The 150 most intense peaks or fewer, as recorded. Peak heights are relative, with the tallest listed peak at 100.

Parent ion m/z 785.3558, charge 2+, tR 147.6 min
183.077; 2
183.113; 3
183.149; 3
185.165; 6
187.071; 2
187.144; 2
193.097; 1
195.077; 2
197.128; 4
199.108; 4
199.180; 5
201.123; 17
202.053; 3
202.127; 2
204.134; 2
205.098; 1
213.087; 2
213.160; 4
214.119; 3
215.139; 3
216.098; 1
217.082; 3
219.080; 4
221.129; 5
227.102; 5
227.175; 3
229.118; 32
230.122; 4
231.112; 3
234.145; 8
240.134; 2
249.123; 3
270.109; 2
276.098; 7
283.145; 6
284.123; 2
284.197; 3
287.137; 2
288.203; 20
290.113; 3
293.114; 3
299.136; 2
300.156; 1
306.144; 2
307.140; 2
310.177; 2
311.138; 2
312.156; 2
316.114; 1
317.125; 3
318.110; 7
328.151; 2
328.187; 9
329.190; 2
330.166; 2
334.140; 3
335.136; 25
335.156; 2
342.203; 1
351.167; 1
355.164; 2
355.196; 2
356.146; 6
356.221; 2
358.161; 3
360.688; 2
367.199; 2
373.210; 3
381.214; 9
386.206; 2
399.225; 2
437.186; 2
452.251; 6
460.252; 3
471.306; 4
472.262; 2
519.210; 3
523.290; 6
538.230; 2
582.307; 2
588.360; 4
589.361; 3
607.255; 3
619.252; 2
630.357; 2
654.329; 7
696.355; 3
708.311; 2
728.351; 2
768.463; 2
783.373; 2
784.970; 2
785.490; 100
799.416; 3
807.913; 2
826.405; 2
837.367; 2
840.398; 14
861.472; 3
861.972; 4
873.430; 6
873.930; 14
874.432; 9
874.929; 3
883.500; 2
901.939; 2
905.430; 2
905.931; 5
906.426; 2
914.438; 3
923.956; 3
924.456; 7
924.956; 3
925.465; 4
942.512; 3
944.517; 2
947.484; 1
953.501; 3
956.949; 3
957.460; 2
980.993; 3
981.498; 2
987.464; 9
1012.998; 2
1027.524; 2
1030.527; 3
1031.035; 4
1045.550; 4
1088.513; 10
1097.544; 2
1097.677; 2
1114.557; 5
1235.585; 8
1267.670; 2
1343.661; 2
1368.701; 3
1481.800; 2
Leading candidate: NGYFTFGEMAAFSK [0.99]
Precursor mass error: +0.1 ppm | Bonds covered: 10 of 13 | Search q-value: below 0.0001 | Species: Chlorobaculum tepidum | Measured neutral mass: 1568.697 Da | Order taken from the database: N1-Y3, S13-K14
Labelled peaks:
mz,ion
234.15,y2
306.14,TFG internal
307.14,a3
317.13,b3-H2O
318.11,b3-NH3
334.14,FGE internal
335.14,b3
381.21,y3
452.25,y4
523.29,y5
654.33,y6
783.37,y7
840.40,y8
987.46,y9
1088.51,y10
1235.59,y11

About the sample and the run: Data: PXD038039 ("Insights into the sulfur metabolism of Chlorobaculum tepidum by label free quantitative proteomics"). Species sampled: Chlorobaculum tepidum TLS. Recorded for this sample: material: whole cell lysate; time: 20 hours post incubation. Protease for the digest: trypsin. MS2 fragmentation method: HCD.